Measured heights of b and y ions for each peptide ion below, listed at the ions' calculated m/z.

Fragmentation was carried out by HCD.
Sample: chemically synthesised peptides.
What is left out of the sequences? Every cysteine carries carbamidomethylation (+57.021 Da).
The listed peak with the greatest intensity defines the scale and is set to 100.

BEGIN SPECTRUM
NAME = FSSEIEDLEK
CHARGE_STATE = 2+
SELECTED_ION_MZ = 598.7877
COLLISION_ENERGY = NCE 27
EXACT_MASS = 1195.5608
mass, intensity, label
147.113, 20, y1
235.108, 53, b2
276.155, 5, y2
389.239, 4, y3
451.182, 11, b4
481.737, 9, y8(2+)
504.266, 12, y4
633.309, 38, y5
746.393, 52, y6
875.436, 26, y7
962.468, 100, y8
1049.500, 41, y9
END SPECTRUM

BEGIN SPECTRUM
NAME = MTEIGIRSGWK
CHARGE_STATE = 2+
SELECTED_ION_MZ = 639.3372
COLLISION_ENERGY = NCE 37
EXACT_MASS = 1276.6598
mass, intensity, label
147.113, 18, y1
233.095, 25, b2
333.192, 5, y2
362.138, 17, b3
390.214, 3, y3
402.230, 3, y7(2+)
458.772, 13, y8(2+)
475.222, 1, b4
477.246, 8, y4
523.293, 8, y9(2+)
573.817, 12, y10(2+)
633.347, 11, y5
746.431, 10, y6
801.429, 2, b7
803.452, 100, y7
888.461, 1, b8
916.536, 57, y8
945.482, 5, b9
1045.579, 42, y9
1131.562, 5, b10
1146.627, 25, y10
END SPECTRUM

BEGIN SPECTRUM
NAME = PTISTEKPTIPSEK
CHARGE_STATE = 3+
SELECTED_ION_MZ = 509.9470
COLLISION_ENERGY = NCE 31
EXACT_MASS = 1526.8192
mass, intensity, label
147.113, 28, y1
199.108, 43, b2
230.624, 3, y4(2+)
276.155, 8, y2
312.192, 11, b3
379.208, 2, b7(2+)
386.216, 50, y7(2+)
399.224, 7, b4
427.735, 2, b8(2+)
450.263, 11, y8(2+)
460.240, 100, y4
478.258, 3, b9(2+)
500.271, 7, b5
534.800, 2, b10(2+)
565.309, 14, y10(2+)
573.324, 12, y5
608.825, 51, y11(2+)
629.314, 17, b6
665.367, 55, y12(2+)
674.372, 16, y6
715.891, 53, y13(2+)
757.409, 17, b7
771.425, 85, y7
899.520, 8, y8
955.509, 3, b9
1028.562, 4, y9
1068.594, 3, b10
1129.610, 3, y10
1216.642, 8, y11
END SPECTRUM

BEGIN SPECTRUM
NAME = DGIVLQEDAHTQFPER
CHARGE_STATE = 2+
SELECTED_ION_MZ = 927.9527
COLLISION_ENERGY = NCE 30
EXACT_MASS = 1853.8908
mass, intensity, label
173.056, 3, b2
175.119, 21, y1
286.140, 100, b3
304.162, 3, y2
385.208, 50, b4
401.214, 47, y3
498.292, 12, b5
548.283, 28, y4
676.341, 18, y5
679.310, 5, y11(2+)
735.852, 43, y12(2+)
776.376, 4, b14(2+)
777.389, 41, y6
785.386, 29, y13(2+)
870.420, 11, b8
870.439, 11, y15(2+)
914.448, 33, y7
941.457, 4, b9
985.485, 44, y8
1078.516, 5, b10
1100.512, 38, y9
1179.564, 10, b11
1229.555, 60, y10
1357.613, 66, y11
1454.691, 10, b13
1470.697, 56, y12
1569.766, 15, y13
END SPECTRUM

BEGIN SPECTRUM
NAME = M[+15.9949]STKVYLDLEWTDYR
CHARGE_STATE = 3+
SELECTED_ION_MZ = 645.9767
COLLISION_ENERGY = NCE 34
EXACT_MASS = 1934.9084
mass, intensity, label
175.119, 21, y1
235.075, 8, b2
336.122, 3, b3
338.182, 100, y2
370.672, 3, y5(2+)
453.209, 15, y3
464.217, 4, b4
477.734, 5, b8(2+)
554.257, 37, y4
563.286, 10, b5
726.349, 11, b6
740.336, 64, y5
839.433, 6, b7
869.379, 32, y6
954.460, 30, b8
982.463, 6, y7
1067.544, 4, b9
1097.490, 9, y8
1196.587, 4, b10
END SPECTRUM

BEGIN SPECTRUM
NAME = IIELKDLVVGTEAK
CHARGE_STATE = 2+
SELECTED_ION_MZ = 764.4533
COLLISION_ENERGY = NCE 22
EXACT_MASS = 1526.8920
mass, intensity, label
147.113, 17, y1
218.150, 34, y2
227.175, 43, b2
347.193, 7, y3
356.218, 75, b3
448.240, 10, y4
469.302, 33, b4
505.262, 43, y5
530.306, 5, y10(2+)
586.848, 44, y11(2+)
597.397, 16, b5
604.330, 42, y6
651.369, 100, y12(2+)
691.401, 6, b13(2+)
703.398, 25, y7
707.911, 34, y13(2+)
712.424, 22, b6
816.483, 20, y8
825.508, 18, b7
924.576, 23, b8
931.509, 78, y9
1023.645, 29, b9
1059.604, 53, y10
1080.666, 5, b10
1172.688, 31, y11
1181.714, 5, b11
1301.731, 32, y12
1310.757, 12, b12
1381.794, 7, b13
END SPECTRUM

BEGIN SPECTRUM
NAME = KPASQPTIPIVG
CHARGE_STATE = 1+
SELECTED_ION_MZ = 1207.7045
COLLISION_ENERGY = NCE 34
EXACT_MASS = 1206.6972
mass, intensity, label
226.155, 10, b2
297.192, 15, b3
385.245, 26, y4
512.283, 66, b5
609.336, 5, b6
696.429, 10, y7
710.383, 28, b7
823.467, 100, b8
1033.604, 9, b10
1132.672, 4, b11
END SPECTRUM

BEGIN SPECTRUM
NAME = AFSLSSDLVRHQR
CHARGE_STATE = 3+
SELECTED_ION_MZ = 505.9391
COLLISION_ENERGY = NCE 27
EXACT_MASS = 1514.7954
mass, intensity, label
175.119, 1, y1
219.113, 9, b2
298.672, 1, y4(2+)
303.178, 1, y2
306.145, 3, b3
348.207, 1, y5(2+)
404.749, 3, y6(2+)
440.236, 1, y3
462.262, 1, y7(2+)
505.778, 6, y8(2+)
549.294, 23, y9(2+)
605.836, 16, y10(2+)
649.352, 100, y11(2+)
722.886, 4, y12(2+)
END SPECTRUM

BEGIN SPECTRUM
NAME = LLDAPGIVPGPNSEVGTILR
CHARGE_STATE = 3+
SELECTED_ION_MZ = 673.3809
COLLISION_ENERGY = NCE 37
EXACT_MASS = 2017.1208
mass, intensity, label
175.119, 58, y1
227.175, 43, b2
288.203, 24, y2
342.202, 100, b3
543.301, 16, y10(2+)
559.356, 33, y5
567.314, 18, b6
658.425, 51, y6
874.499, 29, y8
1142.616, 25, y11
1239.669, 39, y12
END SPECTRUM

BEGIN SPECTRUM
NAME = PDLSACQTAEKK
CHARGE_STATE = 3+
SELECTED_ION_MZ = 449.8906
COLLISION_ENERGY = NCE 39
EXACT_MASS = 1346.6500
mass, intensity, label
147.113, 40, y1
213.087, 100, b2
275.208, 58, y2
326.171, 44, b3
404.250, 15, y3
413.203, 37, b4
432.716, 6, y7(2+)
468.234, 7, y8(2+)
475.287, 38, y4
484.240, 24, b5
511.750, 8, y9(2+)
568.292, 3, y10(2+)
576.335, 45, y5
644.271, 5, b6
704.394, 12, y6
864.424, 13, y7
935.461, 6, y8
1022.494, 11, y9
END SPECTRUM

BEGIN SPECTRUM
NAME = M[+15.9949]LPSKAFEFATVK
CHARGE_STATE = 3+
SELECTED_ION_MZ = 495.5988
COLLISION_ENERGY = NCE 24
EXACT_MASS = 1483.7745
mass, intensity, label
147.113, 5, y1
246.181, 1, y2
261.127, 14, b2
283.171, 1, y5(2+)
287.157, 1, b5(2+)
347.229, 1, y3
396.210, 1, b7(2+)
418.266, 2, y4
421.226, 1, y7(2+)
520.792, 5, y9(2+)
564.308, 6, y10(2+)
565.334, 6, y5
573.307, 4, b5
612.835, 100, y11(2+)
669.377, 4, y12(2+)
694.377, 5, y6
841.445, 6, y7
912.483, 6, y8
1040.578, 1, y9
1127.609, 1, y10
END SPECTRUM

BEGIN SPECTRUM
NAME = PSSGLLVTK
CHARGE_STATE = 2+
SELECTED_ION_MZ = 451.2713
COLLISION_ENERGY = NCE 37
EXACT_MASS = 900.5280
mass, intensity, label
147.113, 80, y1
185.092, 43, b2
248.160, 100, y2
272.124, 6, b3
329.146, 15, b4
347.229, 58, y3
442.230, 41, b5
460.313, 28, y4
555.314, 26, b6
573.397, 5, y5
630.419, 15, y6
717.451, 35, y7
804.483, 77, y8
END SPECTRUM

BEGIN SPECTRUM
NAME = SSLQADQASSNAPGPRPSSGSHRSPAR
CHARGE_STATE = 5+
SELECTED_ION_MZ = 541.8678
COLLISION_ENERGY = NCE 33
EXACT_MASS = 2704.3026
mass, intensity, label
172.108, 2, y3(2+)
175.071, 6, b2
175.119, 9, y1
288.155, 2, b3
343.209, 1, y3
416.214, 8, b4
430.241, 1, y4
432.229, 1, y12(3+)
464.580, 3, y13(3+)
477.747, 1, y9(2+)
483.587, 6, y14(3+)
487.251, 6, b5
515.938, 61, y15(3+)
539.617, 14, y16(3+)
569.789, 3, y11(2+)
577.631, 31, y17(3+)
602.278, 7, b6
606.642, 60, y18(3+)
635.653, 100, y19(3+)
659.332, 36, y20(3+)
702.018, 4, y21(3+)
730.337, 7, b7
740.360, 4, y22(3+)
764.039, 3, y23(3+)
801.374, 3, b8
END SPECTRUM